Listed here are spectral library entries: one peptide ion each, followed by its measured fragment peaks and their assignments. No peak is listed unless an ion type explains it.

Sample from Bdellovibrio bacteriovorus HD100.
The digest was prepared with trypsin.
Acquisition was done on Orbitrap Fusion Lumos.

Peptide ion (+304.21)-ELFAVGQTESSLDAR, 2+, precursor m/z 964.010
175.119:11% [y(1)]
246.156:100% [y(2)]
361.182:5% [y(3)]
406.267:11% [a(1)]
434.259:49% [b(1)]
547.342:30% [b(2)]
561.300:6% [y(5)]
631.305:5% [y(6)-NH3]
648.330:20% [y(6)]
666.414:10% [a(3)]
694.411:28% [b(3)]
765.448:46% [b(4)]
836.522:7% [a(5)]
864.517:26% [b(5)]
878.422:9% [y(8)]
921.536:15% [b(6)]
955.004:17% [parent-H2O++]
1063.495:33% [y(10)]
1162.566:23% [y(11)]
1233.605:26% [y(12)]
1380.671:21% [y(13)]
1493.757:27% [y(14)]
1681.862:18% [b(13)]
Match confidence: 99%